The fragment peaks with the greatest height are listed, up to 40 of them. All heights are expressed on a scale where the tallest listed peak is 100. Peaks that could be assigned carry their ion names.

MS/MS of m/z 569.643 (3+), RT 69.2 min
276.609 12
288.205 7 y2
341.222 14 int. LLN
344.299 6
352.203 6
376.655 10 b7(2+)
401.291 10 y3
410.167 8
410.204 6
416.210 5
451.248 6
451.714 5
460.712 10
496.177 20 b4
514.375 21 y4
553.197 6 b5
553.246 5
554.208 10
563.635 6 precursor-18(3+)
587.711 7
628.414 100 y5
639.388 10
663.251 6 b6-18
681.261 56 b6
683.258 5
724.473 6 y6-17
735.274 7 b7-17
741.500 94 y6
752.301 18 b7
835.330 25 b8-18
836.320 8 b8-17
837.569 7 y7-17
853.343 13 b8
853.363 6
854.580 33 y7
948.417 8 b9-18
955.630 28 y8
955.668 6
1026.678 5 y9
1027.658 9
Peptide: [Carbamidomethyl]-HDADGQATLLNLLLR 0.45; else H[Carbamidomethyl]DADGQATLLNLLLR 0.15; else HDAD[Carbamidomethyl]GQATLLNLLLR 0.05; else HD[Carbamidomethyl]ADGQATLLNLLLR 0.05; else other 0.30
Positional isomers that this scan does not fully resolve.
Neutral mass: 1705.907 Da

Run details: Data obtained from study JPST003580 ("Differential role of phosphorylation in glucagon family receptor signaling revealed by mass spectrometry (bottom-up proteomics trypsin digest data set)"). Sample source (organism): Homo sapiens. The sample: strain: FreeStyle 293-F; material: cells; treatment: glucagon (1-29); dose: 1 µM; time: 10 min. The peptides come from proteins digested with trypsin.